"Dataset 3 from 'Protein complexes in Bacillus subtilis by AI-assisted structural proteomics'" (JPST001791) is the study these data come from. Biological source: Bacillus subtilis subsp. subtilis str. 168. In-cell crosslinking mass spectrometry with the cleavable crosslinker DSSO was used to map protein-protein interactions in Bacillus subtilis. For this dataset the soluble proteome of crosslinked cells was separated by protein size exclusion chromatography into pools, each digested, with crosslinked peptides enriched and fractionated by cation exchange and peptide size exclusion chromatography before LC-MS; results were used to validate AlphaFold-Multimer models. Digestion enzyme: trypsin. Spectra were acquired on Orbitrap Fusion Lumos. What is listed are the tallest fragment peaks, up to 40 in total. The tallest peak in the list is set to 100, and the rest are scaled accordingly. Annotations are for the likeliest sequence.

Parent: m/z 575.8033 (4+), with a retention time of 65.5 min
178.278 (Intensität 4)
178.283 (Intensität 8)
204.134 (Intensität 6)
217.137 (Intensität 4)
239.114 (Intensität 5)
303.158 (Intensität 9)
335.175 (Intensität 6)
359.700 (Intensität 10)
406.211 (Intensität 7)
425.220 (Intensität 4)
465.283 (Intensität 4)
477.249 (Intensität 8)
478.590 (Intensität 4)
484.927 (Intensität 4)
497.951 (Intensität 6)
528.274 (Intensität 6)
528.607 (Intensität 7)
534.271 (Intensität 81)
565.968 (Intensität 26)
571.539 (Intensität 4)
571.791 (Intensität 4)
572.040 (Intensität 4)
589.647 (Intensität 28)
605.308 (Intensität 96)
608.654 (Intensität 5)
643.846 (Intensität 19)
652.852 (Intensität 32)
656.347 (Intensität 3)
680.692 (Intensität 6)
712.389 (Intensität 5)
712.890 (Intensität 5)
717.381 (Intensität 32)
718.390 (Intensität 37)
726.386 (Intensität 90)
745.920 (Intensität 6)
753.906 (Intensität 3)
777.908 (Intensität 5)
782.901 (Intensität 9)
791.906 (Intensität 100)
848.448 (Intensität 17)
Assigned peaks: y(2) +GK 204.13; y(3) +M 335.18; y(4) +A 406.21; y(5) +A 477.25; y(6) +G 534.27; y(7) +A 605.31; y(7)^2 303.16; y(8) +I 718.39; y(8)^2 359.70; y(9)^2 +M 425.22; b(2) +HT 239.11; b(4) +II 465.28; b(12)^2 652.85; b(13)^2 +F 726.39; b(14)^2 +M 791.91; b(14)^3 528.27; b(15)^2 +I 848.45; b(15)^3 565.97; b(16)^3 +A 589.65; b(17)^3 +G 608.65; b(12)-H2O^2 643.85; b(13)-H2O^2 717.38; b(14)-H2O^2 782.90; b(14)^3 isotope 528.61
Likeliest peptide: HTIIPDRIEAGTFMIAGAAMGK [0.99]
Mods: none
Monoisotopic mass: 2299.1817 Da
Matched intensity: 89%
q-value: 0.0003
From protein: UDP-N-acetylglucosamine 1-carboxyvinyltransferase 2 (murAB, P19670)
Organism: Bacillus subtilis